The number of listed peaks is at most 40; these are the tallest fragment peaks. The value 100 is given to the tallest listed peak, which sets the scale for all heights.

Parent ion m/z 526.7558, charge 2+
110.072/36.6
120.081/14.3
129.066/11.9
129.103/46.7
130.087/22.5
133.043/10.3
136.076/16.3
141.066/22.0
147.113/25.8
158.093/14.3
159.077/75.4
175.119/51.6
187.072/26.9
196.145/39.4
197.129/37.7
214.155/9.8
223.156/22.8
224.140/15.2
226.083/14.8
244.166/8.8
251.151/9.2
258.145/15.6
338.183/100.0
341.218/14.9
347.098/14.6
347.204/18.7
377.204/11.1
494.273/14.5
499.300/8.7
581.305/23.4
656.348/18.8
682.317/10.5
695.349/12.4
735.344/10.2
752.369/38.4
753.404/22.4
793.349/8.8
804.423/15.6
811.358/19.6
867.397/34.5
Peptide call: QLEQTDYR
Certainty: 99%
Other candidates: nothing close
PTMs: none | Elemental formula: C44H69N13O17 | Precursor error: +3.4 ppm | Intensity explained: 26% | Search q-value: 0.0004 | Measured neutral mass: 1051.497 Da
Peak identities: y_2 at 338.183 | y_1 at 175.119 | y_6 at 811.358 | imm(Y) at 136.076 | b_2-H2O at 224.140 | y_1-NH3 at 158.093 | y_5 at 682.317 | a_2 at 214.155 | y_6-H2O at 793.349

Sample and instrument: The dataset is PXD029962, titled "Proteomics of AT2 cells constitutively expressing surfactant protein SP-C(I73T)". Sample: Mus musculus. Recorded for this sample: strain: C57BL/6J; material: isolated lung alveolar type 2 cells; genotype: Sftpc I73T knock-in (I73T/CreERT). The proteins were cleaved with trypsin. Instrument: Q Exactive HF; fragmentation: HCD.